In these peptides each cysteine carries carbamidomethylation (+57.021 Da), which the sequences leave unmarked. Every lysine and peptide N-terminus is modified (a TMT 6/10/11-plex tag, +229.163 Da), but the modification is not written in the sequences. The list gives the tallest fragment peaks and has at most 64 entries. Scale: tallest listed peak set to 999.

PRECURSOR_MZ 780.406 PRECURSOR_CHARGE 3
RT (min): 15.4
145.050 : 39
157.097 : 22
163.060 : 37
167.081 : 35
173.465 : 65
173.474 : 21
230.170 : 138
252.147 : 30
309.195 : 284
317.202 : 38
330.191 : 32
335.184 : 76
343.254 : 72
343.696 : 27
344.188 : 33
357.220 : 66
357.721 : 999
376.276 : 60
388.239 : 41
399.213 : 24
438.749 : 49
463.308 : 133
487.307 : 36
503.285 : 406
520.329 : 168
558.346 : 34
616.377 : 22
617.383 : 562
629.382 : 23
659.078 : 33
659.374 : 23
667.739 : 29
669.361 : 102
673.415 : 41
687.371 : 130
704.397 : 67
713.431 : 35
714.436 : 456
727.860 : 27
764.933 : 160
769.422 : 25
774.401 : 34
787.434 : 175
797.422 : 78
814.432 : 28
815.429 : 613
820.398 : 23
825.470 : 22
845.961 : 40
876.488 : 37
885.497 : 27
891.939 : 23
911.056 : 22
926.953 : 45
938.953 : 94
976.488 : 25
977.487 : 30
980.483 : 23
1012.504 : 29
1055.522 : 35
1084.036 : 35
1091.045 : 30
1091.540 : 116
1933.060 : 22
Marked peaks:
376.28 → y1+ +K
463.31 → y2+ +S
727.86 → y13++
820.40 → y15++ +GQ
926.95 → y18++ +AAA
976.49 → y19++ +V
317.20 → b1+ +S
388.24 → b2+ +A
487.31 → b3+ +V
558.35 → b4+ +A
629.38 → b5+ +A
885.50 → b8+ +AGQ
774.40 → precursor-H2O+++
230.17 → whole tag
Ranked matches:
- SAVAAAGQPAQQSGSAGADSK with a sodium ion in place of a proton (+21.982 Da) (unlocalised) 0.40

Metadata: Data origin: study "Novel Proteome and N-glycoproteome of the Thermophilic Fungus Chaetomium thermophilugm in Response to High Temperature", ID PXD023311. The specimen is from Thermochaetoides thermophila. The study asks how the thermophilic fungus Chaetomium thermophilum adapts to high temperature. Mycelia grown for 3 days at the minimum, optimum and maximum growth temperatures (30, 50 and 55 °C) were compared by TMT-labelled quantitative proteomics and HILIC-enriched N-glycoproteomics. Conditions of this sample: strain: CGMCC 3.17990; material: mycelium; medium: CCM medium; time: 3 days growth; temperature: 30, 50 and 55 °C mixed in one TMT set; fraction: 2. The proteins were cleaved with trypsin. The instrument was Q Exactive Plus, and the fragmentation method was HCD.